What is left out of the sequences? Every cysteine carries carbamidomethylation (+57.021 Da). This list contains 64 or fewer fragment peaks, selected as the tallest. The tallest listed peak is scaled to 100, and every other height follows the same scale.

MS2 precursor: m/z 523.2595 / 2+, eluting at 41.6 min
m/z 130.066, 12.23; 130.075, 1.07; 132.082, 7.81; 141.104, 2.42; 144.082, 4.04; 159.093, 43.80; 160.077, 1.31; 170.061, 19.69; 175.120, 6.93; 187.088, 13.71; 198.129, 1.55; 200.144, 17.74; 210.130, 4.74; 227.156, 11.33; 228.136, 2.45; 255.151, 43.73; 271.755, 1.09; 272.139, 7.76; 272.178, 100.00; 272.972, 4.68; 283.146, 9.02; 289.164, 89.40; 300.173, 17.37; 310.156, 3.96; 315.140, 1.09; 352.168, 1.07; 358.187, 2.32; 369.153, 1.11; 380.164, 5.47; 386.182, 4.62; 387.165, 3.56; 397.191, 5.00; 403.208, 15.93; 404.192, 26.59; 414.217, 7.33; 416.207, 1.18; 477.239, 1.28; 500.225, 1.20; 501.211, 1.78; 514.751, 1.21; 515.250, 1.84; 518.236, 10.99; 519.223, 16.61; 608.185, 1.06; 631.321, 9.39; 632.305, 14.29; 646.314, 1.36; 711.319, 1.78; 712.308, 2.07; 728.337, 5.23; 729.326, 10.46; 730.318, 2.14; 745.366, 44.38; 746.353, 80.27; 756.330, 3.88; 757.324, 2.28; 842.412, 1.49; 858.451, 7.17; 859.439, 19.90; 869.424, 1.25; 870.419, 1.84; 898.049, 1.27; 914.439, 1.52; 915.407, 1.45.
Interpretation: WINLDN(+0.98)NR (0.99)
Mods: deamidation on N6
Chemical formula: C45H68N14O15
Mass error: +5.3 ppm
Source protein: Prolargin (PRELP, P51888)
Position in protein: 130-137
Precursor neutral mass: 1044.504 Da
Explained peaks: [(159.093, "Imm-W"), (175.120, "y1"), (228.136, "IN internal"), (272.139, "y2-NH3"), (272.178, "a2"), (289.164, "y2"), (300.173, "b2"), (386.182, "y3-H2O"), (387.165, "y3-NH3"), (397.191, "b3-NH3"), (404.192, "y3"), (414.217, "b3"), (501.211, "y4-H2O"), (514.751, "p-NH3(2+)"), (519.223, "y4"), (632.305, "y5"), (728.337, "y6-H2O"), (729.326, "y6-NH3"), (746.353, "y6"), (842.412, "y7-NH3"), (859.439, "y7")]

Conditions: The sample under study is from Homo sapiens. Digested with trypsin. MS/MS fragmentation: HCD.